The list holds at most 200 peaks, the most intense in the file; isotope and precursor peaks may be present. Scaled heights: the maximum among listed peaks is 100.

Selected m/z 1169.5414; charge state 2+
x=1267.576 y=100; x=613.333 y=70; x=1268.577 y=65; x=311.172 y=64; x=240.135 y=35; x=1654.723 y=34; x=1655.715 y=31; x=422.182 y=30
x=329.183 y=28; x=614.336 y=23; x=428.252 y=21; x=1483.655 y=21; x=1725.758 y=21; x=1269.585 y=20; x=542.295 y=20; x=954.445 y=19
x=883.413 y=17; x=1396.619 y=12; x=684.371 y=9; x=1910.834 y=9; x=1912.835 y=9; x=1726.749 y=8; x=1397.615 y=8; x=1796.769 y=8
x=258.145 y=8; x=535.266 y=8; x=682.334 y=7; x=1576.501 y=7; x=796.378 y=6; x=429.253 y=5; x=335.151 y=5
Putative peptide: (+57.02)-VTAVNAAGNSEPSEASNFISC(+57.02)R
Confidence: leaning
Not ruled out: nothing close
Precursor neutral mass: 2337.068 Da
Fragment annotation: 240.135 b2-18, 258.145 b2, 311.172 b3-18, 329.183 b3, 335.151 y2, 422.182 y3, 428.252 b4, 429.253 b4+i, 535.266 y4, 542.295 b5, 613.333 b6, 614.336 b6+i, 682.334 y5, 684.371 b7, 796.378 y6, 883.413 y7, 954.445 y8, 1267.576 y11, 1268.577 y11+i, 1269.585 y11+2i, 1396.619 y12, 1397.615 y12+i, 1483.655 y13, 1654.723 y15, 1655.715 y15+i, 1725.758 y16, 1726.749 y16+i, 1910.834 y18

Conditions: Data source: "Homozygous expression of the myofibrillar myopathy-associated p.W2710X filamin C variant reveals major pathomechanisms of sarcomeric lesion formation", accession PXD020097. Organism(s): Mus musculus. Conditions of this sample: material: soleus muscle fiber sarcoplasm, laser-microdissected; extract: tryptic digest. Peptides were produced with trypsin as the protease. Measured on Q Exactive.